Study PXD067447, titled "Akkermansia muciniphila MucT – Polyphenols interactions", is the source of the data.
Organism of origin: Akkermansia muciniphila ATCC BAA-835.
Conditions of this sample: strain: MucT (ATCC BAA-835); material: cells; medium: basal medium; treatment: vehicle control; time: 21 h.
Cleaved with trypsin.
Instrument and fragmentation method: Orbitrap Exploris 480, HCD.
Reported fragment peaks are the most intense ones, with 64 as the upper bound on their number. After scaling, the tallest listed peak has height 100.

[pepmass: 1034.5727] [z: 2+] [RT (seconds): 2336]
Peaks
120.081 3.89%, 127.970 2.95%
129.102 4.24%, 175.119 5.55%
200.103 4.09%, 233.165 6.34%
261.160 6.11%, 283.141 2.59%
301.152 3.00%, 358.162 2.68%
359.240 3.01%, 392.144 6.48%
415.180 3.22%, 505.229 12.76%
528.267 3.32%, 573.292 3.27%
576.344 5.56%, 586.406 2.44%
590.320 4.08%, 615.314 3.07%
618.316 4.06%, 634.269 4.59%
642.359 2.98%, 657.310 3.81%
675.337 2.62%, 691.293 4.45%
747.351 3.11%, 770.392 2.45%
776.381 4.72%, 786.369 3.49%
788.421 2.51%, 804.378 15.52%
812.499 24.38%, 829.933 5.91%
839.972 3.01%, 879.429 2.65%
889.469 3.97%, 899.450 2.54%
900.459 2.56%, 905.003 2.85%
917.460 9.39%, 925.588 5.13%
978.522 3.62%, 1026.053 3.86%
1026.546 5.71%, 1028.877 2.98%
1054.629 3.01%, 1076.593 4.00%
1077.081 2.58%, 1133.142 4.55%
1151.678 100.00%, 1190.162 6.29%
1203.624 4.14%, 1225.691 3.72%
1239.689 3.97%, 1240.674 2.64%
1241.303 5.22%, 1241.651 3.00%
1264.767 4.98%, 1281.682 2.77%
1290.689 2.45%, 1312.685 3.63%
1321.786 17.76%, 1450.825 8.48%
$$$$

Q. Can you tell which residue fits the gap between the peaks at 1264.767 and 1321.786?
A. The step is 57.019; glycine (G) has residue mass 57.021 and matches it.

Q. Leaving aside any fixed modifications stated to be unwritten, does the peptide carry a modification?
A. No modification to report.

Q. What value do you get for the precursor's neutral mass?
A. Using (m/z − 1.00728) × 2, the mass is 2067.131 Da.

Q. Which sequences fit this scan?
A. IFEDLEGLPEIPEKVALR
Posterior probability: 99%

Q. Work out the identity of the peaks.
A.
mz,ion
175.119,y1 +R
359.240,y3 +AL
586.406,y5 +KV
812.499,y7 +PE
925.588,y8 +I
1054.629,y9 +E
1151.678,y10 +P
576.344,y10^2+
1264.767,y11 +L
1321.786,y12 +G
1450.825,y13 +E
839.972,y15^2+ +DL
261.160,b2 +IF
505.229,b4 +ED
618.316,b5 +L
747.351,b6 +E
804.378,b7 +G
917.460,b8 +L
786.369,b7-H2O
899.450,b8-H2O
233.165,a2
590.320,a5
776.381,a7
889.469,a8
1026.053,precursor-NH3^2+
358.162,int EDL
392.144,int FED
415.180,int DLEG
120.081,imm. F
900.459,b8-H2O 13C

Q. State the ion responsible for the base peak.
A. Identity of m/z 1151.678: y10 - the last 10 residues (PEIPEKVALR), charge 1+.